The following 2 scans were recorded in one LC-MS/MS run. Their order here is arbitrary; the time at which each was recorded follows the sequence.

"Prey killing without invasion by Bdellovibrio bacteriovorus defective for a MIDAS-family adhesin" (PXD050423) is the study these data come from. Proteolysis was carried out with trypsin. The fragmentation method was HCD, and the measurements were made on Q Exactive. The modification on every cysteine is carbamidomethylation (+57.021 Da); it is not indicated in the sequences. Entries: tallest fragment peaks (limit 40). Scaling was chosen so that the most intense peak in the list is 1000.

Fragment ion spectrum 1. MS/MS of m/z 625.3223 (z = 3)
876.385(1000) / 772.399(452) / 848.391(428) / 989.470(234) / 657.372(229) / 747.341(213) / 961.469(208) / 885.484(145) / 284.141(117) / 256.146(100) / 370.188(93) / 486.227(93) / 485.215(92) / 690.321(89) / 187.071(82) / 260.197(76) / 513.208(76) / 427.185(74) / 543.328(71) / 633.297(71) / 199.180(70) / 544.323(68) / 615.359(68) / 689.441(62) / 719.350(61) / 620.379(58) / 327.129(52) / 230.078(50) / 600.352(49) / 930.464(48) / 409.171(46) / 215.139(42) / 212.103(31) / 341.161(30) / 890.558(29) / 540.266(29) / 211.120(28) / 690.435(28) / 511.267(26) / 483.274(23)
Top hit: AREEFGGELIDGGPWLK (near certain)
Assigned peaks: y2 = 260.197, y4 = 543.328, y5 = 600.352, y6 = 657.372, y7 = 772.399, y8 = 885.484, b4 = 486.227, b5 = 633.297, b6 = 690.321, b7 = 747.341, b8 = 876.385, b9 = 989.470, b2-NH3 = 211.120, a7 = 719.350, a8 = 848.391, a9 = 961.469, internal-GE = 187.071, internal-GGP = 212.103, internal-DGG = 230.078, internal-PW-CO = 256.146, internal-PW = 284.141, internal-DGGP = 327.129, internal-GPW = 341.161
Eluted at 65.4 min

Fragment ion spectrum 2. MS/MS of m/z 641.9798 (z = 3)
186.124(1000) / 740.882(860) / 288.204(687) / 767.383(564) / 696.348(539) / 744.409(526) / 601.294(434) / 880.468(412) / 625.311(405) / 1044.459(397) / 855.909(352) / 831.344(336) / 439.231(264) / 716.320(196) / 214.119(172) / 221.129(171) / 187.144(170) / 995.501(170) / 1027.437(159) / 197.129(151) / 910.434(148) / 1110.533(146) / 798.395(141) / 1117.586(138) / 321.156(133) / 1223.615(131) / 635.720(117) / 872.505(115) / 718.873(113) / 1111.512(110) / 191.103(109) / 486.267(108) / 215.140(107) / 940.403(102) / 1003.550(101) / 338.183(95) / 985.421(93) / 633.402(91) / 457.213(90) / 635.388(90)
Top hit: NVDDTRLDDIAAWTYR (near certain)
Assigned peaks: y2 = 338.183, y3 = 439.231, y4 = 625.311, y5 = 696.348, y6 = 767.383, y7 = 880.468, y8 = 995.501, y9 = 1110.533, y10 = 1223.615, y12²⁺ = 740.882, y13²⁺ = 798.395, y14²⁺ = 855.909, b2 = 214.119, b9 = 1044.459, y2-NH3 = 321.156, b9-NH3 = 1027.437, a2 = 186.124, internal-DTRL = 486.267
Eluted at 63.3 min